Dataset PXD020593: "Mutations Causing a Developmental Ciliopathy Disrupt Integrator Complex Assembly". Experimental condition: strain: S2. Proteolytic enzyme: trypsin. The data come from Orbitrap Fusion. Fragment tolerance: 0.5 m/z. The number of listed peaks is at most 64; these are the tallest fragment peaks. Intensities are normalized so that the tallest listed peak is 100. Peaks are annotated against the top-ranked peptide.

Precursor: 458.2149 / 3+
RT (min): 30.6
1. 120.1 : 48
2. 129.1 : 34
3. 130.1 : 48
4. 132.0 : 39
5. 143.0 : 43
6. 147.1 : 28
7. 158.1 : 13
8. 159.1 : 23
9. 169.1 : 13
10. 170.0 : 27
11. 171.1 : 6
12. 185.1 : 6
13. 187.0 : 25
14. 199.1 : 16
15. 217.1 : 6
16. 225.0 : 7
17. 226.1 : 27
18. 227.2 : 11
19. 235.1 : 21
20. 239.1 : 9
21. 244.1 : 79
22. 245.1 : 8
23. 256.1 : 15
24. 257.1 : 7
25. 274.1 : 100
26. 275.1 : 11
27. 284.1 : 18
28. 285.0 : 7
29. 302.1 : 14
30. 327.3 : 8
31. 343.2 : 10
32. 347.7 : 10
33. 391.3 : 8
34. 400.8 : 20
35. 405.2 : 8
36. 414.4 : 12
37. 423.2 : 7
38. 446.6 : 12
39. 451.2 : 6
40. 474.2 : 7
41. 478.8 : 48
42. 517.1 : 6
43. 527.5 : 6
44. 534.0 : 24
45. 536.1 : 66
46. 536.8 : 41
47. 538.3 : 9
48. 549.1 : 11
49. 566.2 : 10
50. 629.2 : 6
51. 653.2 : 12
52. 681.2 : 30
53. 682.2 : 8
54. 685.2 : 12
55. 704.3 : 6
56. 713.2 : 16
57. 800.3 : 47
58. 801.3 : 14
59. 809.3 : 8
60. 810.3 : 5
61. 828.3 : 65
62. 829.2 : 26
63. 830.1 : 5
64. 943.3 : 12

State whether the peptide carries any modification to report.
No modifications to list.

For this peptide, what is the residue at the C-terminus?
Lysine, symbol K.

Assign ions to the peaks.
  147.1 y1 +K
  244.1 y2 +P
  391.3 y3 +F
  538.3 y4 +F
  347.7 y5²⁺ +R
  809.3 y6 +D
  405.2 y6²⁺
  478.8 y7²⁺ +F
  536.1 y8²⁺ +D
  629.2 y9²⁺ +W
  302.1 b2 +DW
  129.1 y1-H2O
  226.1 y2-H2O
  527.5 y8-H2O²⁺
  284.1 b2-H2O
  274.1 a2
  120.1 imm F
  159.1 imm W

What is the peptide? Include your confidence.
1. DWDFDRFFPK	99%

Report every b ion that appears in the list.
b2.